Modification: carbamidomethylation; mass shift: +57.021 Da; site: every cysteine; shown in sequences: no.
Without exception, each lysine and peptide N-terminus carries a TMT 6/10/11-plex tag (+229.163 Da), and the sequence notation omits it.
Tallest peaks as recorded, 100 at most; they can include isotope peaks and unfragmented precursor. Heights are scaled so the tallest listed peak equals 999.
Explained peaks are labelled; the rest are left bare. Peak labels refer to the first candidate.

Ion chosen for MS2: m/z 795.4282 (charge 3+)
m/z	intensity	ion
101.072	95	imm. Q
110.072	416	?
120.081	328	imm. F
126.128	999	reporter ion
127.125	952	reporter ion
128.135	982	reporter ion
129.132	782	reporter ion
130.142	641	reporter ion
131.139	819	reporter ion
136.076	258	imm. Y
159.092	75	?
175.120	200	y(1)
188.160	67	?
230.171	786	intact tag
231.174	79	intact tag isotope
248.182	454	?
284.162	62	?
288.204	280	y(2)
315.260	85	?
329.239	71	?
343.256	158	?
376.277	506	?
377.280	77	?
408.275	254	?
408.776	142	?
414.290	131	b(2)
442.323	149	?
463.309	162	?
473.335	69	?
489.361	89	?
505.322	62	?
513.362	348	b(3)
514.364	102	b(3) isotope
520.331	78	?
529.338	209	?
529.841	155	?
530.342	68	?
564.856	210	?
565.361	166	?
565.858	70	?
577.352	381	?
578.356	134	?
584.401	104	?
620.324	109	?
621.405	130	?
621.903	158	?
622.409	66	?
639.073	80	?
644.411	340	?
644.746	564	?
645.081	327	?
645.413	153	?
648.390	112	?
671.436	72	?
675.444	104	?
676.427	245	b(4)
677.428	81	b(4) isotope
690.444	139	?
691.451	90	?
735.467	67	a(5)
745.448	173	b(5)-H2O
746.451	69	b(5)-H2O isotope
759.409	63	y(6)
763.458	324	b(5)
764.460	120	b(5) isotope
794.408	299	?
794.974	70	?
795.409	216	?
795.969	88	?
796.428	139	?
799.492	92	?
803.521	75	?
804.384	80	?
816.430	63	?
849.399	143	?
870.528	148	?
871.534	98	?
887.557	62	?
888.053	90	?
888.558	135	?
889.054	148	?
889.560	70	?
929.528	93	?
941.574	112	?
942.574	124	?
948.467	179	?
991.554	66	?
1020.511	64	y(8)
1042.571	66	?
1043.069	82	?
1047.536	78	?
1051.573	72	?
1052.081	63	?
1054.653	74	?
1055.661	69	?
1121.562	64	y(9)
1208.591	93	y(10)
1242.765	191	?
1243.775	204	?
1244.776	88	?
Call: ALVYSITAQSTFNDLQDLR
Confidence: near certain
Mods: only the fixed ones | Elemental formula: C103[13C]4H171N26[15N]O34 | Backbone bonds with an ion: 10 of 18 | Peptide ends: one end was not made by the enzyme | Residues the ladder does not order: A1-L2, I6-Q9, F12-N13, D14-D17

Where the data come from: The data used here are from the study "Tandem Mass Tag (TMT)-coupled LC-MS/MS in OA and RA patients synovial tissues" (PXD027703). The sample under study is from Homo sapiens. Conditions of this sample: run type: fraction series; material: synovial tissue; mixed groups: rheumatoid arthritis pools and osteoarthritis pools; extract: high pH reversed-phase peptide fraction. The enzyme used for digestion was trypsin. For these measurements the instrument was Q Exactive and fragmentation was done by HCD.